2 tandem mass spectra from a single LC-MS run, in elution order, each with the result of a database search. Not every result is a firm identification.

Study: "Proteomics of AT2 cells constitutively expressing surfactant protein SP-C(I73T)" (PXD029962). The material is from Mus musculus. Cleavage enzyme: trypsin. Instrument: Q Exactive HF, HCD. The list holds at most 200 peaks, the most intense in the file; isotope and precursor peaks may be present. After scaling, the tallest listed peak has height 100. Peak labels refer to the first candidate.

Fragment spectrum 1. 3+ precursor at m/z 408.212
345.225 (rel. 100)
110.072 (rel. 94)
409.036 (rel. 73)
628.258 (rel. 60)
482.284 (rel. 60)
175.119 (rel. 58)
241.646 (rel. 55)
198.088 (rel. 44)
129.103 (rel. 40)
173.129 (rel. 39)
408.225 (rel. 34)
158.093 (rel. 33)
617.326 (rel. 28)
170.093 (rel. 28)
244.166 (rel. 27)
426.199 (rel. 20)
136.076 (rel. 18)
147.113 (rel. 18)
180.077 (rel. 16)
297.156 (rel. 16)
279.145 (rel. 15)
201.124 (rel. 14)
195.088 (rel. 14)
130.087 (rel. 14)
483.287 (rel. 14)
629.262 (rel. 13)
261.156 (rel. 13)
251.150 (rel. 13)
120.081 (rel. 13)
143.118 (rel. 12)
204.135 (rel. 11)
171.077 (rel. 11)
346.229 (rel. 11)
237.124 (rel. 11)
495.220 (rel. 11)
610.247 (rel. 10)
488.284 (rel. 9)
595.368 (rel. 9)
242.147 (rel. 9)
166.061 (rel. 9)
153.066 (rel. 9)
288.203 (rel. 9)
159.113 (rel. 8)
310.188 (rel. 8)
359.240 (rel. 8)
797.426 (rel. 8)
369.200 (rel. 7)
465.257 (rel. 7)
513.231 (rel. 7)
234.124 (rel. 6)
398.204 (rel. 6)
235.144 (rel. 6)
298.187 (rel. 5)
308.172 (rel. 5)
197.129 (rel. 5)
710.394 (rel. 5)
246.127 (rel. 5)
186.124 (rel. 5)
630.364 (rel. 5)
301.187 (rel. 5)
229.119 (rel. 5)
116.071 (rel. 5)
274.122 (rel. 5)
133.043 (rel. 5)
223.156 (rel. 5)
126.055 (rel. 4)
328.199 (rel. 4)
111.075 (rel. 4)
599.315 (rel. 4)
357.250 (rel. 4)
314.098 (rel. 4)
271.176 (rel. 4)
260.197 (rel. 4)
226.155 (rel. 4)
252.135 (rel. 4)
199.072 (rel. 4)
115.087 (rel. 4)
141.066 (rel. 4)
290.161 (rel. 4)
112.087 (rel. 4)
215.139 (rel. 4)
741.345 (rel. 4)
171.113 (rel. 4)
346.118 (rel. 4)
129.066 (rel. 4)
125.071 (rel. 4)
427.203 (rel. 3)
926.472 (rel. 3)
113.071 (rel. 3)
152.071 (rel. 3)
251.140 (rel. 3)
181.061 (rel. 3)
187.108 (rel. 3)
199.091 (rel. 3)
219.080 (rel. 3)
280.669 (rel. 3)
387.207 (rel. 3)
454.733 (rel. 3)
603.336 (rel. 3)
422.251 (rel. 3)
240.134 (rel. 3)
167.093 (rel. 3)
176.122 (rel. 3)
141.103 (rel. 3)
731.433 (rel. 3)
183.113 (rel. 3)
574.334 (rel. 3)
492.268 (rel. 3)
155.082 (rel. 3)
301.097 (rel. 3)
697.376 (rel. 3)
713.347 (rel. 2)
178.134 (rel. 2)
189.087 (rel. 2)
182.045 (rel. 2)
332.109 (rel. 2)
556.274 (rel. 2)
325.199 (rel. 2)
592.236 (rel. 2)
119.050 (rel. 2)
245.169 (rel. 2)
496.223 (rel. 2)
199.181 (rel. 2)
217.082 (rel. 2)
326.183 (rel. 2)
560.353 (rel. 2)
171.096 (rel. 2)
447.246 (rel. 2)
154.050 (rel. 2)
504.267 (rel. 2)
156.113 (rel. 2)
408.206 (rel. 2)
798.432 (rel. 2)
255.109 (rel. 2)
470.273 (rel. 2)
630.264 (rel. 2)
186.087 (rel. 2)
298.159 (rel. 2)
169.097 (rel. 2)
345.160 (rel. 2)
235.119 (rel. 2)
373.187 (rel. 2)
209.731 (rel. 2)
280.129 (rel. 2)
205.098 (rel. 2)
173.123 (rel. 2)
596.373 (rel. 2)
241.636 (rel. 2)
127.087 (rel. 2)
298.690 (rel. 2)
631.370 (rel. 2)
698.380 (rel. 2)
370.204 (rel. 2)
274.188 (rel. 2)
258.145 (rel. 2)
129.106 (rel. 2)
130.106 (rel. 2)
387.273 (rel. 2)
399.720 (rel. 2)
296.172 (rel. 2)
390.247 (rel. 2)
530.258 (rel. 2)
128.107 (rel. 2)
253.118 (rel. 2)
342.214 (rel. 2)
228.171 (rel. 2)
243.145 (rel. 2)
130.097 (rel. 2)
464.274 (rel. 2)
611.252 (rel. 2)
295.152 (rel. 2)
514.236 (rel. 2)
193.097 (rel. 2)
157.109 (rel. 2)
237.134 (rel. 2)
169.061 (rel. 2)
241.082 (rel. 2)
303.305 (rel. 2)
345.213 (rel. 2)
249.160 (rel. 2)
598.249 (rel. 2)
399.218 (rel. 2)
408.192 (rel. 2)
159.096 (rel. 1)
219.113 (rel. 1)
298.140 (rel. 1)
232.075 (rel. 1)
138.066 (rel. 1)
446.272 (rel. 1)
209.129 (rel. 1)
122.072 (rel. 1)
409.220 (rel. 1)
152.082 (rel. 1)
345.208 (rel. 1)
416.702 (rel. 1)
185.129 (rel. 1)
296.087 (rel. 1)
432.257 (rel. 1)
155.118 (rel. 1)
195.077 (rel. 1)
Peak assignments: 175.119 = y1 +R | 288.203 = y2 +L | 345.225 = y3 +G | 482.284 = y4 +H | 241.646 = y4^2 | 595.368 = y5 +I | 298.187 = y5^2 | 710.394 = y6 +D | 797.426 = y7 +S | 399.218 = y7^2 | 926.472 = y8 +E | 198.088 = b2 +QS[Dehydrated] | 297.156 = b3 +V | 426.199 = b4 +E | 513.231 = b5 +S | 628.258 = b6 +D | 741.345 = b7 +I | 157.109 = y1-H2O | 158.093 = y1-NH3 | 271.176 = y2-NH3 | 328.199 = y3-NH3 | 464.274 = y4-H2O | 465.257 = y4-NH3 | 454.733 = y8-H2O^2 | 504.267 = y9-H2O^2 | 180.077 = b2-H2O | 181.061 = b2-NH3 | 279.145 = b3-H2O | 280.129 = b3-NH3 | 495.220 = b5-H2O | 610.247 = b6-H2O | 170.093 = a2 | 398.204 = a4 | 713.347 = a7 | 141.103 = internal-S[Dehydrated]V-CO | 143.118 = internal-GL-CO | 167.093 = internal-HG-CO | 169.097 = internal-S[Dehydrated]V | 171.113 = internal-GL | 189.087 = internal-ES-CO | 195.088 = internal-HG | 199.072 = internal-ES-H2O | 201.124 = internal-VE-CO | 217.082 = internal-ES | 223.156 = internal-IH-CO | 229.119 = internal-VE | 251.150 = internal-IH | 298.140 = internal-S[Dehydrated]VE | 308.172 = internal-IHG | 314.098 = internal-ESD-H2O | 332.109 = internal-ESD | 110.072 = imm(H) | 112.087 = imm(R-NH3) | 111.075 = imm(H) M+1 | 159.096 = y1-NH3 M+1 | 171.096 = a2 M+1 | 176.122 = y1 M+1 | 199.091 = b2 M+1 | 242.147 = y4^2 M+1 | 298.159 = b3 M+1 | 298.690 = y5^2 M+1 | 346.229 = y3 M+1 | 427.203 = b4 M+1 | 483.287 = y4 M+1 | 496.223 = b5-H2O M+1 | 514.236 = b5 M+1 | 596.373 = y5 M+1 | 611.252 = b6-H2O M+1 | 629.262 = b6 M+1 | 630.264 = b6 M+2 | 798.432 = y7 M+1
Peptide matches:
1. QS[Dehydrated]VESDIHGLR (confidence 0.90)

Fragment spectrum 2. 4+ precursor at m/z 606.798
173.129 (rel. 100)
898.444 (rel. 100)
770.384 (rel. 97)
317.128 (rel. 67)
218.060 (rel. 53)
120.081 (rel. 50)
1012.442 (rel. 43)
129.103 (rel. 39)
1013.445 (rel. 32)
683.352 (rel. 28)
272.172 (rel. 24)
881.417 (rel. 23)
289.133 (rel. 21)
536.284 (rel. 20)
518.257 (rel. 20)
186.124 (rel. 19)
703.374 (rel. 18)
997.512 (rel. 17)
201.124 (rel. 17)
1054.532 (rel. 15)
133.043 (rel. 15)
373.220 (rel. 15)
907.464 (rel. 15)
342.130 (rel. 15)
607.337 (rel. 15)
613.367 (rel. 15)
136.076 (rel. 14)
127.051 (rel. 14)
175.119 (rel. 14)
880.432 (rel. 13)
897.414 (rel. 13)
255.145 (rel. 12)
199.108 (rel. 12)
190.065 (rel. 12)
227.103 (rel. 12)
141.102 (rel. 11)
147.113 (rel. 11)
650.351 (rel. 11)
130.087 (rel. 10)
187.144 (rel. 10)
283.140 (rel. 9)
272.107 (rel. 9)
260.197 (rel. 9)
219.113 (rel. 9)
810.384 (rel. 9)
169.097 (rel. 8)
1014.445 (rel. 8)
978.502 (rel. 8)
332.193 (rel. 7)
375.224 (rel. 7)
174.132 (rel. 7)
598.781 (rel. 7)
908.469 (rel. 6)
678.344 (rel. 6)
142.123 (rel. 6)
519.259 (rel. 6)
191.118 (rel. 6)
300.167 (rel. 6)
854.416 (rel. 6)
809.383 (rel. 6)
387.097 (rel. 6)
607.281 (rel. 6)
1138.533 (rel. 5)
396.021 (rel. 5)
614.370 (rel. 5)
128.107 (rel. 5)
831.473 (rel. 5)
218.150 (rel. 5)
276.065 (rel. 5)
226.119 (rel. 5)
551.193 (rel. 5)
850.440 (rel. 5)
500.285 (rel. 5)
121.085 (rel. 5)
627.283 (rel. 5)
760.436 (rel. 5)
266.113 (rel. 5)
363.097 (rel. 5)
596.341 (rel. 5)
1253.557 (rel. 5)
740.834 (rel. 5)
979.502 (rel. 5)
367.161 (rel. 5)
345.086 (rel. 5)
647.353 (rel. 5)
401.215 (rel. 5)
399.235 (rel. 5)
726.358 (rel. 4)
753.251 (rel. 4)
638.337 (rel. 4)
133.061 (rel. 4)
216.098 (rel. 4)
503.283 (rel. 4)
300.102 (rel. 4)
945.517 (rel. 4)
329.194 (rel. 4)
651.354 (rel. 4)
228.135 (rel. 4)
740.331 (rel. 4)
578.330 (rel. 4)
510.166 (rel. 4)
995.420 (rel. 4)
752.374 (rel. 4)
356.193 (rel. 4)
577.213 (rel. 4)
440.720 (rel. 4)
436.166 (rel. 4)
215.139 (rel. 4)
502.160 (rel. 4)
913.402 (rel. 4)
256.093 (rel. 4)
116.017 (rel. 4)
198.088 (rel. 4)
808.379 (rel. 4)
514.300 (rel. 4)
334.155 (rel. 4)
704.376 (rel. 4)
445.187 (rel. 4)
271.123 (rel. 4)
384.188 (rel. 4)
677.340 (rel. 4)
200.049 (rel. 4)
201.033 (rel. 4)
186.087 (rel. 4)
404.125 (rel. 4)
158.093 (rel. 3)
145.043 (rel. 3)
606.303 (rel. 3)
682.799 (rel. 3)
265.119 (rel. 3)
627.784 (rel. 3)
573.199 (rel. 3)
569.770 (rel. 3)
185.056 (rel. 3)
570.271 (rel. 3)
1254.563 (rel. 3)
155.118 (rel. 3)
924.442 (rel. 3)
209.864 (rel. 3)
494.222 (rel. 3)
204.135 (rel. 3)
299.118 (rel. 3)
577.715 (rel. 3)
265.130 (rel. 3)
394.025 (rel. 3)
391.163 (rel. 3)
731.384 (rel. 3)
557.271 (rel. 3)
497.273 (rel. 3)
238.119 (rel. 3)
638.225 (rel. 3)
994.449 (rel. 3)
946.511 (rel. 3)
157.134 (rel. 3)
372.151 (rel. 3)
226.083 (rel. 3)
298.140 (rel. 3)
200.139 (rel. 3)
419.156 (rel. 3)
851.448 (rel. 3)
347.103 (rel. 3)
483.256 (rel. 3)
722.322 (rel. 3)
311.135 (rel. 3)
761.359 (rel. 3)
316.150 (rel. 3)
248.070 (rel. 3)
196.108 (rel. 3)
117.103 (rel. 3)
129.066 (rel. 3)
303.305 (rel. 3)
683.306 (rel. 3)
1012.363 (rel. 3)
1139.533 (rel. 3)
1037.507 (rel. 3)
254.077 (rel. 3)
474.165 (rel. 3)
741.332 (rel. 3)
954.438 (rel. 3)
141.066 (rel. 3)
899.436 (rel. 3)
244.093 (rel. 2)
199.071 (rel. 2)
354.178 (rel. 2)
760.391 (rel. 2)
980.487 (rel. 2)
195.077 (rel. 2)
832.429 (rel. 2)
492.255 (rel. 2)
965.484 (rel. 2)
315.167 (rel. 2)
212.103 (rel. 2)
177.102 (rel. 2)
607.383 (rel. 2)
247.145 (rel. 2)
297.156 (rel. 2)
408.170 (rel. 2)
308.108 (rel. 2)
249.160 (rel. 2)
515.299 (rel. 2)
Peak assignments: 147.113 = y1 +K | 218.150 = y2 +A | 332.193 = y3 +N | 518.257 = y5 +GE | 703.374 = y7 +GK | 850.440 = y8 +F | 907.464 = y9 +G | 978.502 = y10 +A | 1138.533 = y11 +C[Carbamidomethyl] | 569.770 = y11^2 | 1253.557 = y12 +D | 627.283 = y12^2 | 740.331 = y14^2 +PE | 215.139 = b2 +IT | 514.300 = b4 +NK[Carbamidomethyl] | 613.367 = b5 +V | 760.436 = b6 +F | 831.473 = b7 +A | 945.517 = b8 +N | 129.103 = y1-H2O | 130.087 = y1-NH3 | 200.139 = y2-H2O | 201.124 = y2-NH3 | 315.167 = y3-NH3 | 832.429 = y8-H2O | 682.799 = y13-H2O^2 | 497.273 = b4-NH3 | 596.341 = b5-NH3 | 187.144 = a2 | 120.081 = imm(F) | 133.043 = imm(C(cam)) | 121.085 = imm(F) M+1 | 515.299 = b4 M+1 | 519.259 = y5 M+1 | 570.271 = y11^2 M+1 | 614.370 = b5 M+1 | 627.784 = y12^2 M+1 | 683.306 = y13-H2O^2 M+1 | 704.376 = y7 M+1 | 740.834 = y14^2 M+1 | 741.332 = y14^2 M+2 | 851.448 = y8 M+1 | 908.469 = y9 M+1 | 979.502 = y10 M+1 | 1139.533 = y11 M+1 | 1254.563 = y12 M+1
Peptide matches:
1. ITNK[Carbamidomethyl]VFANPEDC[Carbamidomethyl]AGFGKGENAK (confidence 0.50)
2. [Carbamidomethyl]-ITNKVFANPEDC[Carbamidomethyl]AGFGKGENAK (confidence 0.25)
The site of the modification is ambiguous.